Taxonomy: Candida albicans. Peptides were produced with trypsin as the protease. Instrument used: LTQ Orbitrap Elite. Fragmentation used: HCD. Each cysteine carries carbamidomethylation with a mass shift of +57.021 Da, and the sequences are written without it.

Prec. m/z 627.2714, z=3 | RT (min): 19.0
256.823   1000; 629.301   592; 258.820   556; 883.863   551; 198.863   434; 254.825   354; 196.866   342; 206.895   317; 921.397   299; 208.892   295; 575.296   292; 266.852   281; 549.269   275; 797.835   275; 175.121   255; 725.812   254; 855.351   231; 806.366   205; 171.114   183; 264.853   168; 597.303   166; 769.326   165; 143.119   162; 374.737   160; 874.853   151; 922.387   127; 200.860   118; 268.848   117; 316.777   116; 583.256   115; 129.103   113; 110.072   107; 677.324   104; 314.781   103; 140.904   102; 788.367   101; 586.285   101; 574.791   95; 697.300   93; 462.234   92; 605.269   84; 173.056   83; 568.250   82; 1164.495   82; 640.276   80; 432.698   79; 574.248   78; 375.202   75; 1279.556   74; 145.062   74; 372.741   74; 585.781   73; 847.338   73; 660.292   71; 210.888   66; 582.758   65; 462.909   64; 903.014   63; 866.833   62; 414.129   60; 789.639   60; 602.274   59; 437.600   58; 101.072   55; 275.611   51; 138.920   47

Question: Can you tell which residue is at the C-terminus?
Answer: Residue: arginine (R).

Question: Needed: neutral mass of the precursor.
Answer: Multiplying (m/z − 1.00728) by 3 gives a neutral mass of 1878.792 Da.

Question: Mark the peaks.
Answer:
y1 +R: 175.121
y3 +AE: 375.202
y4 +S: 462.234
y5 +S: 549.269
y6 +Q: 677.324
y7 +E: 806.366
y8 +D: 921.397
y10^2 +DK: 582.758
y11 +D: 1279.556
y11^2: 640.276
y12^2 +N: 697.300
y13^2 +G: 725.812
y14^2 +S: 769.326
y15^2 +G: 797.835
y16^2 +D: 855.351
y17^2 +G: 883.863
b2 +IG: 171.114
y6-NH3: 660.292
y7-H2O: 788.367
y10-NH3^2: 574.248
y17-H2O^2: 874.853
b7-H2O: 583.256
a2: 143.119
immonium Q: 101.072

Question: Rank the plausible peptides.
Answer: IGDGSGNDDKDEQSSAER (0.99)

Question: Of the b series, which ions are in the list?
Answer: b2.

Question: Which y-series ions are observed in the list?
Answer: y1, y3, y4, y5, y6, y7, y8, y10, y11, y12, y13, y14, y15, y16 and y17.

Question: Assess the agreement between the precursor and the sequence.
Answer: Referenced to the computed m/z of 627.2682, the error is +5.1 ppm.